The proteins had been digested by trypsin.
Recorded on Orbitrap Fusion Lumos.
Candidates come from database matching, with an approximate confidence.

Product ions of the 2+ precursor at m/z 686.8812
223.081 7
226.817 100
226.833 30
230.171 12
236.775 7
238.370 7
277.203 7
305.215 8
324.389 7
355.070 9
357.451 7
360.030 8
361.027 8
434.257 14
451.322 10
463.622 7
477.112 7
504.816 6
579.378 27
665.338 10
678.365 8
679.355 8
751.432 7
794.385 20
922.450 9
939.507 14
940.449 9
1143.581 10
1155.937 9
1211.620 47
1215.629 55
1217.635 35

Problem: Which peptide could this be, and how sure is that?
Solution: (tmtpro)-ESTGDQK(tmtpro) (prob. 98%)

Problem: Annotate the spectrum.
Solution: 305.215 [intact tag]; 434.257 [b1]; 451.322 [y1]; 579.378 [y2]; 678.365 [p-NH3(2+)]; 679.355 [b4]; 751.432 [y4]; 794.385 [b5]; 922.450 [b6]; 939.507 [y6]

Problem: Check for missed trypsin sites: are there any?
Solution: No, none.

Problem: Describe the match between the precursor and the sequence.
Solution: The calculated m/z is 686.8818, so the error is -0.9 ppm.

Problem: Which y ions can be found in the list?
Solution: y1, y2, y4 and y6.

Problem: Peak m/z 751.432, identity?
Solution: The identity of the m/z 751.432 peak is y4: the last 4 residues (GDQK), charge 1+.